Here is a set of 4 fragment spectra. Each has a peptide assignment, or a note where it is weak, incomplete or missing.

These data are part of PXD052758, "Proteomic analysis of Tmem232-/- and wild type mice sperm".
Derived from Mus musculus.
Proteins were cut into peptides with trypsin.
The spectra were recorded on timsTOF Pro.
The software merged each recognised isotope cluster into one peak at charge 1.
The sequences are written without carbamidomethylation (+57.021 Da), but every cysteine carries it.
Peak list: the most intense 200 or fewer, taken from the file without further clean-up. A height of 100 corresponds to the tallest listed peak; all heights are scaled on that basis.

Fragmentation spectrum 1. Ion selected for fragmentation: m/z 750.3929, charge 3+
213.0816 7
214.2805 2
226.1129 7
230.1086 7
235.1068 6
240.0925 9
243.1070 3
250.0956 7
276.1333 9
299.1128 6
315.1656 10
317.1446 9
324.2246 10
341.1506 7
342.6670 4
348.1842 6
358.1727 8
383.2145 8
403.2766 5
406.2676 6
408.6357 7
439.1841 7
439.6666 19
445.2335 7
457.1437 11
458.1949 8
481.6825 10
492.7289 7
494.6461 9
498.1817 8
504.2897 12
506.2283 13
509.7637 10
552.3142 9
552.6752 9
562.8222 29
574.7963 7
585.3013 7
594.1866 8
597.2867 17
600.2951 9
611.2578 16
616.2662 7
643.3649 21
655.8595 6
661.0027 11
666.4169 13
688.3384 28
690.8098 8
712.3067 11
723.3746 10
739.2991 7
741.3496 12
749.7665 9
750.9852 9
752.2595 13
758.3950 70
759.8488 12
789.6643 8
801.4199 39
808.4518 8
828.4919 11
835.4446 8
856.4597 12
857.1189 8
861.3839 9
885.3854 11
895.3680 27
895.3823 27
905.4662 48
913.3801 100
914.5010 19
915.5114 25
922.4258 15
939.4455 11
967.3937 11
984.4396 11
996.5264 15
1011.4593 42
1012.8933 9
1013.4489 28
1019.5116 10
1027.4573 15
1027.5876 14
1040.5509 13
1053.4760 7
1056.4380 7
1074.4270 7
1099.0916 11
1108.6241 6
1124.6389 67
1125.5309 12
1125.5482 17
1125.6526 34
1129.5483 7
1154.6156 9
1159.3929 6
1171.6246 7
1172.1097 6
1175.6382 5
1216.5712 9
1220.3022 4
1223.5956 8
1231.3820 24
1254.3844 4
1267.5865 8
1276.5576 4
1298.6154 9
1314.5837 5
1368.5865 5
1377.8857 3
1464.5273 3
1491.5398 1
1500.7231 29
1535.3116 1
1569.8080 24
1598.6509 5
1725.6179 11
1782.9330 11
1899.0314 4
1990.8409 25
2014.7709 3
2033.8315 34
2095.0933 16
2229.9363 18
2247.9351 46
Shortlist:
* ACEHLTSNVLPLLLEQFHK (confidence 99%)
Bond coverage: 8 of 18
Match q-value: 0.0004
From protein: MMS19 nucleotide excision repair protein homolog (Mms19, Q9D071)
Measured neutral mass: 2248.157 Da
Annotation: 688.3384 (y5), 801.4199 (y6), 914.5010 (y7), 1027.5876 (y8), 1124.6389 (y9), 562.8222 (y9(2+)), 611.2578 (b5), 712.3067 (b6), 913.3801 (b8), 1125.5309 (b10), 895.3680 (b8-18), 885.3854 (a8), 324.2246 (int LPL)

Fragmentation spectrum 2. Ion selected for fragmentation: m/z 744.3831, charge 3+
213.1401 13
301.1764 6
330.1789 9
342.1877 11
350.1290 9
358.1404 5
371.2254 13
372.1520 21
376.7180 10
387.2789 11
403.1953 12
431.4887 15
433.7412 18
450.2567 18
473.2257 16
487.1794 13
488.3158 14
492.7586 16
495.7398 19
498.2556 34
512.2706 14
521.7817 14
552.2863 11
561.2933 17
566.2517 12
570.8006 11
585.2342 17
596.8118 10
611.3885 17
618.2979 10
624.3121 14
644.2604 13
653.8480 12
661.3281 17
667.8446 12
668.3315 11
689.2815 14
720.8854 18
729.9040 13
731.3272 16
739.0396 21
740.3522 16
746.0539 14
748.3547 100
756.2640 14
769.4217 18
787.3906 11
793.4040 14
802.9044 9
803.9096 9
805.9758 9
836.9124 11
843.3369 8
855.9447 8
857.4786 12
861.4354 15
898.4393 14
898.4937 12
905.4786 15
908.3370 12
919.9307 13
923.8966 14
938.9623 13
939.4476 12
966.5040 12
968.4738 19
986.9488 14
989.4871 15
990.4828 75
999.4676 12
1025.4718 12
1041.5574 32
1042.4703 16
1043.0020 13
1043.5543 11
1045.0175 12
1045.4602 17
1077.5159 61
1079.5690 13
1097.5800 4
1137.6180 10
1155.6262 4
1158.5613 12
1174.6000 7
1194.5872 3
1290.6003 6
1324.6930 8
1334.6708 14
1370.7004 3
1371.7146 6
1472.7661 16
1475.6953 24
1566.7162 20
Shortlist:
* KLNWNLQSGISELSYWHR (confidence 99%)
Bond coverage: 10 of 17
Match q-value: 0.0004
From protein: Phospholipase B1, membrane-associated (Plb1, Q3TTY0)
Measured neutral mass: 2230.127 Da
Annotation: 498.2556 (y3), 661.3281 (y4), 748.3547 (y5), 861.4354 (y6), 990.4828 (y7), 495.7398 (y7(2+)), 1077.5159 (y8), 624.3121 (y10(2+)), 1334.6708 (y11), 769.4217 (b6), 492.7586 (b8(2+)), 1041.5574 (b9), 1370.7004 (b12), 731.3272 (y5-17), 836.9124 (y14-17(2+)), 1043.0020 (y17-18(2+)), 966.5040 (b8-18), 512.2706 (b9-18(2+)), 1137.6180 (b10-17)

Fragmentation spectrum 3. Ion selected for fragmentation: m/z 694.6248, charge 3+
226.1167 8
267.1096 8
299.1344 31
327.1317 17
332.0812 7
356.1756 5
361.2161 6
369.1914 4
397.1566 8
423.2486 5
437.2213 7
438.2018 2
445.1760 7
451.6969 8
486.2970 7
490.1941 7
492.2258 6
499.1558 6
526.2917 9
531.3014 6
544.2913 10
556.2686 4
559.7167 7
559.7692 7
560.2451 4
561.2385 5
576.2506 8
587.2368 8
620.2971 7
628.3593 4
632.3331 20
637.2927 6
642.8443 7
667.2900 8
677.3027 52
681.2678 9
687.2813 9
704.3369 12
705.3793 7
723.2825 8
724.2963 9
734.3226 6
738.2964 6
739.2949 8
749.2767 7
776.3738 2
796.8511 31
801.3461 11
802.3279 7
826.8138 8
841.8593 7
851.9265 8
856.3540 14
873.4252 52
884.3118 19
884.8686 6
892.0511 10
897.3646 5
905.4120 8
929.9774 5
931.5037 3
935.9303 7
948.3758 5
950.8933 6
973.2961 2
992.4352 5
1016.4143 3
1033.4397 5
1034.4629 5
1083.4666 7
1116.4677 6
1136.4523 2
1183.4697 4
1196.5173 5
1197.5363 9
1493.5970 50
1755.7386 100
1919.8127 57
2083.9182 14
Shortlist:
* YYYGVEETEDESDAQQR (confidence 60%)
* anything else (confidence 40%)
Measured neutral mass: 2080.853 Da
Annotation: 704.3369 (y6), 796.8511 (y14(2+)), 1755.7386 (y15), 327.1317 (b2), 490.1941 (b3), 950.8933 (y16-18(2+)), 1116.4677 (b9-18), 299.1344 (a2)

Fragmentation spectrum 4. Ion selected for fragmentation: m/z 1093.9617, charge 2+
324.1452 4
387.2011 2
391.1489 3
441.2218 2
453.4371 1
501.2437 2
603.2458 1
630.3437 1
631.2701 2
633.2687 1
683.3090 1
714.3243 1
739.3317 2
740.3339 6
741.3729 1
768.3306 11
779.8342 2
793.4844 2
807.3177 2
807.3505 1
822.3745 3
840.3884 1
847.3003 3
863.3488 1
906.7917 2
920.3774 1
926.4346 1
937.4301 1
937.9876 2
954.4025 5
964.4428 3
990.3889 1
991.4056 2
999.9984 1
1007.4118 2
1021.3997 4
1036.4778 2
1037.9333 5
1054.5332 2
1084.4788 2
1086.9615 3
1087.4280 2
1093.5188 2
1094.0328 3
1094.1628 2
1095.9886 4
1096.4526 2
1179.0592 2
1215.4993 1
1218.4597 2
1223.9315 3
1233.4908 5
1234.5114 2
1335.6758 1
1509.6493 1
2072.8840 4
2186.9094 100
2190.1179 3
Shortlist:
* DTWVEHWPEAEECQDQK (confidence 90%)
Bond coverage: 6 of 16
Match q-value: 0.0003
From protein: Complement C3 (C3, P01027)
Measured neutral mass: 2185.909 Da
Annotation: 807.3177 (y6), 1007.4118 (y8), 1233.4908 (y10), 631.2701 (b5), 768.3306 (b6), 954.4025 (b7), 1509.6493 (b12), 990.3889 (y8-17), 1215.4993 (y10-18), 740.3339 (a6), 2186.9094 (precursor)